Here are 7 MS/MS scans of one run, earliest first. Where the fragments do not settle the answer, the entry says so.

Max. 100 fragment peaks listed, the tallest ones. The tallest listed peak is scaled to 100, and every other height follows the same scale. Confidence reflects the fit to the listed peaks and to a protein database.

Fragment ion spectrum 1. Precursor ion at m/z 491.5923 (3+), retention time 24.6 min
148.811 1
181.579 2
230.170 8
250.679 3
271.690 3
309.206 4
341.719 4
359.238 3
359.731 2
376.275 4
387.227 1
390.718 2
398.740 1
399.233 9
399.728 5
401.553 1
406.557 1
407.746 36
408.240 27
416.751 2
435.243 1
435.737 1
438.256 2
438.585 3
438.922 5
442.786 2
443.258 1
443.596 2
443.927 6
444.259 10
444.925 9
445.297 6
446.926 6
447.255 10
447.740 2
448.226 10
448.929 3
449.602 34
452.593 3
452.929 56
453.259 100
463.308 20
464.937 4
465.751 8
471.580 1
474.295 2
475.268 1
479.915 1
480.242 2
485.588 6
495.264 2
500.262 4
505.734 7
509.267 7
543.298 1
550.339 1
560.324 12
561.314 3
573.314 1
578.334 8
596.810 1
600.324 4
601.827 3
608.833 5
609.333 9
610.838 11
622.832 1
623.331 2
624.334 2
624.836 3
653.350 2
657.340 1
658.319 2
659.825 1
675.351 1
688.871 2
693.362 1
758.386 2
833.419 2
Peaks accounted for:
230.17,whole tag
271.69,b2++
341.72,b4-H3PO4++
376.28,y1+
399.23,b5-H3PO4++
445.30,y2-H2O+
463.31,y2+
485.59,precursor-H2O+++
495.26,y7-H3PO4++
500.26,b7-H3PO4++
505.73,b6++
560.32,y3-H2O+
561.31,y3-NH3+
578.33,y3+
675.35,y4-H2O+
693.36,y4+
833.42,y6-H3PO4+
Interpretation: (tmt)-RRGT(ph)DDSK(tmt)
How sure: 99%
Could also be: none close
Elemental formula: C51[13C]8H104N17[15N]2O22P | Calculated monoisotopic mass: 1471.7550 Da | Precursor mass error: +0.0 ppm | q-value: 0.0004 | Species: Plasmodium falciparum | Neutral mass: 1471.755 Da

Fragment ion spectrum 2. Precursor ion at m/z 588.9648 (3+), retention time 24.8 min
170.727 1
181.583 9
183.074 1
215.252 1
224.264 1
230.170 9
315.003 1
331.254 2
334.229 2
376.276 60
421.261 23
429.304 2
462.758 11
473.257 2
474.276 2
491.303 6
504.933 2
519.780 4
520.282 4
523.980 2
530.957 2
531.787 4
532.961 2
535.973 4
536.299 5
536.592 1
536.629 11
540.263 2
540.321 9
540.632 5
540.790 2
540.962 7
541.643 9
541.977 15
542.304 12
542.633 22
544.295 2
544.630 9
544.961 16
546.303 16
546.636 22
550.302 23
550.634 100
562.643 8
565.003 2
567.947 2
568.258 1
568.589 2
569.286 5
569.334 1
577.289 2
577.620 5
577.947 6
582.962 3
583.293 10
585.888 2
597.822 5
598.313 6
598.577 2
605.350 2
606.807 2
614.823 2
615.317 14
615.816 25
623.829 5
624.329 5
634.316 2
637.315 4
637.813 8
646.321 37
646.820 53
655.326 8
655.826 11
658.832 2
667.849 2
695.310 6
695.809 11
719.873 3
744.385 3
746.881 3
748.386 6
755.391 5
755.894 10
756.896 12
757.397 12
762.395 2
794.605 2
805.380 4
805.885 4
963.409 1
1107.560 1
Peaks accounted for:
230.17,whole tag
376.28,y1+
462.76,y5++
473.26,b3-H3PO4+
474.28,y2-NH3+
491.30,y2+
519.78,y6++
520.28,y6++ 13C
531.79,b7-H3PO4++
582.96,precursor-H2O+++
583.29,precursor-NH3+++
605.35,y3+
646.32,b9-H3PO4++
646.82,b9-H3PO4++ 13C
695.31,b9++
Interpretation: (tmt)-S(ph)SSRNYRNDK(tmt)
How sure: 40%
Could also be: (tmt)-SSS(ph)RNYRNDK(tmt) (30%); (tmt)-SS(ph)SRNYRNDK(tmt) (25%)
Species: Plasmodium falciparum | Neutral mass: 1763.873 Da

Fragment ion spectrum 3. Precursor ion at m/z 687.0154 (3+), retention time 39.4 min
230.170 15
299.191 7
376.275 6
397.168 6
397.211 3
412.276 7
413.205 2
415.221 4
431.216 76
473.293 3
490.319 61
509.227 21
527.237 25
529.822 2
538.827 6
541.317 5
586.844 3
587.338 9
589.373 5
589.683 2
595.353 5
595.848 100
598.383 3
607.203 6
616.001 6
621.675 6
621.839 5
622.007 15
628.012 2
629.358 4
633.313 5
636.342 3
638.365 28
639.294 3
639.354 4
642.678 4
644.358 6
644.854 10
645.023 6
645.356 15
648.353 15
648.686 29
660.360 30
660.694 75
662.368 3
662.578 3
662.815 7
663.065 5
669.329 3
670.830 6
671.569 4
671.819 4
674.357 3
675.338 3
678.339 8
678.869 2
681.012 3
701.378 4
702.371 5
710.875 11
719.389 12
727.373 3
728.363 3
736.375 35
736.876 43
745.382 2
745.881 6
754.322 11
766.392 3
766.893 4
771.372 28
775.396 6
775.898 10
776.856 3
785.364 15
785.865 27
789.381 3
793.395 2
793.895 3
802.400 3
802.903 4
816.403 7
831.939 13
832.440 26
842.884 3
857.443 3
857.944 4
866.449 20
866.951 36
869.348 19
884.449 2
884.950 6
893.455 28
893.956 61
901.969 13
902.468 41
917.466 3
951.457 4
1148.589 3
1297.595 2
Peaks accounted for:
230.17,whole tag
376.28,y1+
397.17,b1+
412.28,b2-H3PO4+
473.29,y2-NH3+
490.32,y2+
529.82,y6-H2O++
538.83,y6++
541.32,b3-H3PO4+
586.84,y7-H2O++
587.34,y3-H2O+
595.85,y7++
621.84,b7-H3PO4++
639.29,b3+
644.36,y4-H2O+
644.85,y8-NH3++
645.36,y8-NH3++ 13C
662.37,y4+
670.83,b7++
681.01,precursor-H2O+++
701.38,y5-H2O+
710.88,y9++
719.39,y5+
736.38,b10-H3PO4++
736.88,b10-H3PO4++ 13C
754.32,b4+
766.39,y10-H2O++
766.89,y10-H2O++ 13C
771.37,b5-H3PO4+
775.40,y10++
775.90,y10++ 13C
776.86,b10-NH3++
785.36,b10++
785.87,b10++ 13C
793.40,b11-H3PO4++
793.90,b11-H3PO4++ 13C
831.94,y11++
869.35,b5+
Interpretation: (tmt)-S(ph)IEDDNK(tmt)GGDNK(tmt)
How sure: 99%
Could also be: none close
Elemental formula: C74[13C]12H143N19[15N]3O33P | Calculated monoisotopic mass: 2058.0239 Da | Precursor mass error: +0.2 ppm | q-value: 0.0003 | Species: Plasmodium falciparum | Neutral mass: 2058.024 Da

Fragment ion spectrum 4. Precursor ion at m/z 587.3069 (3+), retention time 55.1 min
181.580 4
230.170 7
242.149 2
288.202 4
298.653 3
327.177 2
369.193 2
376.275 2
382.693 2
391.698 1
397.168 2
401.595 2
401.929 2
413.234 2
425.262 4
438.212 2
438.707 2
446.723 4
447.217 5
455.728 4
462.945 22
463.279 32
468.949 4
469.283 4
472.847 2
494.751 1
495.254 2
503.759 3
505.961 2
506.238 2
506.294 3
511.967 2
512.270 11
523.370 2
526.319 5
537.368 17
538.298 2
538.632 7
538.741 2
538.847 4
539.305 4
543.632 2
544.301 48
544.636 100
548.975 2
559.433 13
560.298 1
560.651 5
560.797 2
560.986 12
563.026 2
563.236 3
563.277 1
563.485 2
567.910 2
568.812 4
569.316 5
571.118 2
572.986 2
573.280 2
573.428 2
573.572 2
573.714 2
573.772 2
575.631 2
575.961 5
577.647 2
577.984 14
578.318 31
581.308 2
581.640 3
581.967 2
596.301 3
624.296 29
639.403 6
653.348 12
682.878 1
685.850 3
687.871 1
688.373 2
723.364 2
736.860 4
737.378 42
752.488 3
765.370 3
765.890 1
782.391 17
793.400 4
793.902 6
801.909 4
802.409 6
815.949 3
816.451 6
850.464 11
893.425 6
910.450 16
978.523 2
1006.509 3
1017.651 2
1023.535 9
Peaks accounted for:
230.17,whole tag
288.20,y2+
327.18,y5++
382.69,y6-H2O++
391.70,y6++
397.17,b1+
413.23,b2-H3PO4+
425.26,y3+
446.72,y7-H2O++
447.22,y7-NH3++
455.73,y7++
503.76,y8-NH3++
512.27,y8++
526.32,b3-H3PO4+
539.31,y4+
560.30,y9-NH3++
560.80,y9-NH3++ 13C
568.81,y9++
569.32,y9++ 13C
581.31,precursor-H2O+++
581.64,precursor-H2O+++ 13C
596.30,a3+
624.30,b3+
639.40,b4-H3PO4+
653.35,y5+
687.87,b10-H3PO4++
688.37,b10-H3PO4++ 13C
736.86,b10++
737.38,b4+
752.49,b5-H3PO4+
765.37,y6-NH3+
782.39,y6+
793.40,b11++
793.90,b11++ 13C
850.46,b5+
893.43,y7-NH3+
910.45,y7+
978.52,b6+
1006.51,y8-NH3+
1023.54,y8+
Interpretation: (tmt)-S(ph)NIIIQENNHIR
How sure: 99%
Could also be: none close
Elemental formula: C69[13C]4H124N22[15N]O25P | Calculated monoisotopic mass: 1758.8981 Da | Precursor mass error: +0.4 ppm | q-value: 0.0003 | Species: Plasmodium falciparum | Neutral mass: 1758.899 Da

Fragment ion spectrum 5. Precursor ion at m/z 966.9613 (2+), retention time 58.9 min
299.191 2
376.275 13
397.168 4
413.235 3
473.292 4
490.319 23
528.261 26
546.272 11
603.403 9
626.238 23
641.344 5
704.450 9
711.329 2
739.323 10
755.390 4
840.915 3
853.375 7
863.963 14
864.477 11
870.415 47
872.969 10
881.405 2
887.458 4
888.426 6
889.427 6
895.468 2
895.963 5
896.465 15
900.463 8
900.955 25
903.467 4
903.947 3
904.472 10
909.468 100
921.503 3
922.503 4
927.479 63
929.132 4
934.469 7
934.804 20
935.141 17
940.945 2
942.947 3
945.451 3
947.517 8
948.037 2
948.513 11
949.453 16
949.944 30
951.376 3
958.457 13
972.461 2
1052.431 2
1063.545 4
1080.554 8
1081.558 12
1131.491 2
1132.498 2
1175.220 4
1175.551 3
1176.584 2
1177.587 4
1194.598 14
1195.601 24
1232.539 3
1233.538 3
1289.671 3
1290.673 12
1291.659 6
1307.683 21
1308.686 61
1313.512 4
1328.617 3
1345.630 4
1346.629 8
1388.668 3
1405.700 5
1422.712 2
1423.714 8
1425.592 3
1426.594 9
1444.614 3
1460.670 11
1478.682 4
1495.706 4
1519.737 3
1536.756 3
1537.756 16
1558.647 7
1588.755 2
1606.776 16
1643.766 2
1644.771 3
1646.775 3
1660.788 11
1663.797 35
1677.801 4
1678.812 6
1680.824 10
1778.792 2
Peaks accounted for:
376.28,y1+
397.17,b1+
413.24,b2-H3PO4+
473.29,y2-NH3+
490.32,y2+
528.26,b3-H3PO4+
603.40,y3+
626.24,b3+
641.34,b4-H3PO4+
704.45,y4+
711.33,a4+
739.32,b4+
755.39,b5-H3PO4+
864.48,y5+
870.42,b6-H3PO4+
947.52,y6-H2O+
1080.55,y7+
1131.49,b8-H3PO4+
1132.50,b8-H3PO4+ 13C
1176.58,y8-H2O+
1194.60,y8+
1232.54,b9-H3PO4+
1233.54,b9-H3PO4+ 13C
1289.67,y9-H2O+
1307.68,y9+
1345.63,b10-H3PO4+
1422.71,y10+
1425.59,b10-H2O+
1519.74,y11-NH3+
1536.76,y11+
Interpretation: (tmt)-S(ph)NDINDTC(cam)TINK(tmt)
How sure: 99%
Could also be: none close
Elemental formula: C70[13C]8H132N19[15N]2O31PS | Calculated monoisotopic mass: 1931.9066 Da | Precursor mass error: +0.8 ppm | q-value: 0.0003 | Species: Plasmodium falciparum | Neutral mass: 1931.908 Da

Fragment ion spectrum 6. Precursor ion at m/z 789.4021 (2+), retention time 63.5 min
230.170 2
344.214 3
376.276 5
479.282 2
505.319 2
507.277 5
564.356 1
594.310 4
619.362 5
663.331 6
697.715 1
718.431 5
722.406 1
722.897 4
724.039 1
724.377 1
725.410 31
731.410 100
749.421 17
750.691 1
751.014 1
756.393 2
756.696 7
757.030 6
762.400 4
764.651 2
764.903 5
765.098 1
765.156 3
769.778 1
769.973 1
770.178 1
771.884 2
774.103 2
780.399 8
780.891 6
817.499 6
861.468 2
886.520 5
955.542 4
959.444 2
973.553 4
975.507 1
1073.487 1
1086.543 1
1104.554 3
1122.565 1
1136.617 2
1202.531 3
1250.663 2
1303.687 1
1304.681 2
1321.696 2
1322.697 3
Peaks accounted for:
230.17,whole tag
344.21,b1+
376.28,y1+
479.28,a2+
505.32,y2+
507.28,b2+
594.31,b3+
619.36,y3+
663.33,b4-H3PO4+
718.43,y4+
762.40,b5-H3PO4+
780.40,precursor-H2O++
780.89,precursor-NH3++
817.50,y5+
861.47,b6-H3PO4+
886.52,y6-H3PO4+
959.44,b6+
973.55,y7-H3PO4+
975.51,b7-H3PO4+
1073.49,b7+
1104.55,b8-H3PO4+
1136.62,y8-H3PO4+
1202.53,b8+
Interpretation: (tmt)-NYSS(ph)VVNEK(tmt)
How sure: 99%
Could also be: none close
Elemental formula: C60[13C]8H111N14[15N]2O24P | Calculated monoisotopic mass: 1576.7904 Da | Precursor mass error: -0.5 ppm | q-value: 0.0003 | Species: Plasmodium falciparum | Neutral mass: 1576.790 Da

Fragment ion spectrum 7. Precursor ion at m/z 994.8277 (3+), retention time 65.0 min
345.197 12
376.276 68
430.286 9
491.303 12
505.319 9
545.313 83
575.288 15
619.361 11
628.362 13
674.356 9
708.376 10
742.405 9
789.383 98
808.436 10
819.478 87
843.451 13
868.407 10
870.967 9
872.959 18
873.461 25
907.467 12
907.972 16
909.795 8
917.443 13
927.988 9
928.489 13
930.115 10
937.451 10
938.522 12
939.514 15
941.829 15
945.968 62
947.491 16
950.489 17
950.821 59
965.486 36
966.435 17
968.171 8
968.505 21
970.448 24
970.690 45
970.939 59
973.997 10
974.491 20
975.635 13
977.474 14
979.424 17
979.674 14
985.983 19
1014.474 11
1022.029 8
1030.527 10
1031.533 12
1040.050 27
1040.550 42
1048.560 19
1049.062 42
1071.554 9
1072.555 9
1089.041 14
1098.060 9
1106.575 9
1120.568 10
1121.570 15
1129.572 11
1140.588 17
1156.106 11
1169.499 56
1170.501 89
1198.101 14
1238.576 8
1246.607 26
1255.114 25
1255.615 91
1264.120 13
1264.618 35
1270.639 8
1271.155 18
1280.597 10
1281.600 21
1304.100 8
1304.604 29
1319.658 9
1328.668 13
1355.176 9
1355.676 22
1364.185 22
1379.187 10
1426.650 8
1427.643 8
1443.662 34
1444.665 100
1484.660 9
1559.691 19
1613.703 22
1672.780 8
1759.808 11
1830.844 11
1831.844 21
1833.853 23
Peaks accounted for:
345.20,b1+
376.28,y1+
491.30,y2+
575.29,b3+
628.36,y3+
674.36,b4+
742.41,y4+
789.38,b5+
808.44,b10++
843.45,y5+
870.97,y11-H3PO4++
872.96,b11++
873.46,b11++ 13C
907.47,b12-H3PO4++
907.97,b12-H3PO4++ 13C
917.44,b6+
927.99,y12-H3PO4++
928.49,y12-H3PO4++ 13C
938.52,y6-H2O+
939.51,y6-NH3+
1030.53,b7+
1031.53,b7+ 13C
1048.56,y14-H3PO4++
1049.06,y14-H3PO4++ 13C
1071.55,y7+
1072.56,y7+ 13C
1089.04,y14-NH3++
1140.59,y8-H3PO4+
1255.11,b18-H3PO4++
1304.10,b18++
Interpretation: (tmt)-DTEVDQINNK(tmt)ES(ph)DITNHDK(tmt)
How sure: 90%
Could also be: (tmt)-DTEVDQINNK(tmt)ESDIT(ph)NHDK(tmt) (5%)
Elemental formula: C113[13C]12H204N30[15N]3O48P | Calculated monoisotopic mass: 2981.4588 Da | Precursor mass error: +0.8 ppm | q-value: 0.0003 | Species: Plasmodium falciparum | Neutral mass: 2981.461 Da
Another precursor seems to contribute: (tmt)-SIDYC(cam)EGDSLNEK(tmt) [z=2] - b2+ 430.29, y2+ 505.32, b3+ 545.31, y3+ 619.36, b4+ 708.38, y5+ 819.48, b5+ 868.41, y8+ 1120.57, b8+ 1169.50, y9+ 1280.60, y10+ 1443.66

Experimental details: Species of origin: Plasmodium falciparum 3D7. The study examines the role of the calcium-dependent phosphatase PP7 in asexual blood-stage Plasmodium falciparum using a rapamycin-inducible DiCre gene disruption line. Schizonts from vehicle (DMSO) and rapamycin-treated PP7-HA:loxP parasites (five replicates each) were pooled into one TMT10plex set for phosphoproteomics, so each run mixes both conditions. Protease: trypsin. For these measurements the instrument was Orbitrap Eclipse and fragmentation was done by CID.